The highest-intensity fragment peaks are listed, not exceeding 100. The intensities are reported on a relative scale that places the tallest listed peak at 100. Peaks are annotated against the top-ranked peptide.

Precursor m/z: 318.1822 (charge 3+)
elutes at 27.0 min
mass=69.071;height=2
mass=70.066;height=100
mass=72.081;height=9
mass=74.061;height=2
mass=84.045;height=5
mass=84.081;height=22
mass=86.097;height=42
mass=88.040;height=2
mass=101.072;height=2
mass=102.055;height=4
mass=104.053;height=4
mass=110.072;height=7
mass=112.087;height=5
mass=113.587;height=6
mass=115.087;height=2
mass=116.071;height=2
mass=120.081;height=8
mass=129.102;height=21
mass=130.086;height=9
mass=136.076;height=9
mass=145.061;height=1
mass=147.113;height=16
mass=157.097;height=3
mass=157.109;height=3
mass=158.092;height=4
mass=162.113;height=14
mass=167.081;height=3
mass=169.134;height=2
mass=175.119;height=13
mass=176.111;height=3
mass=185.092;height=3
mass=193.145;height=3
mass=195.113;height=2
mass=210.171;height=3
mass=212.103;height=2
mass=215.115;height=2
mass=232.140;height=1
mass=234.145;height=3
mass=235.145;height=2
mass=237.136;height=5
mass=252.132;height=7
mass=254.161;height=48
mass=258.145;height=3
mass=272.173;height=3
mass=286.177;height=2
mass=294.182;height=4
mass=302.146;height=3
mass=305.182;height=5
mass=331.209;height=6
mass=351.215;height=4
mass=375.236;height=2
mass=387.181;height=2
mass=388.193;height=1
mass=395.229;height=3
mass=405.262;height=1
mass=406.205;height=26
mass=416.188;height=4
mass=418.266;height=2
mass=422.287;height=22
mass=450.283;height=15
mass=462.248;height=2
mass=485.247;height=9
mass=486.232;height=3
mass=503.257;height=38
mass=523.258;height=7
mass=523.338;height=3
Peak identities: 70.066 P immonium, 72.081 V immonium, 112.087 R-NH3 immonium, 145.061 internal SG, 157.097 internal PS-CO, 157.109 y1-H2O, 158.092 y1-NH3, 167.081 internal PS-H2O, 175.119 y1, 176.111 b3++, 185.092 internal PS, 195.113 internal PP, 215.115 y2-NH3, 232.140 y2, 237.136 b2-NH3, 252.132 y5++, 254.161 b2, 294.182 internal PPV, 302.146 y3-NH3, 351.215 b3, 388.193 y4-H2O, 406.205 y4, 422.287 a4, 450.283 b4, 485.247 y5-H2O, 486.232 y5-NH3, 503.257 y5
Candidate peptides: {"RPPVPSSGR": 0.99}
Molecular formula: C40H69N15O12
Monoisotopic mass: 951.5250 Da
Backbone bonds with an ion: 6 of 8
Source protein: Ankyrin-2 (Ank2, Q8C8R3)
Species: Mus musculus
Neutral mass: 951.525 Da
Residues whose order the peaks leave open: R1-P2

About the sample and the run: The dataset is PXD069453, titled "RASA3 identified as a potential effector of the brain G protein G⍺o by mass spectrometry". The sample originates from Mus musculus. Protein cleavage by trypsin. Data acquired on Q Exactive Plus.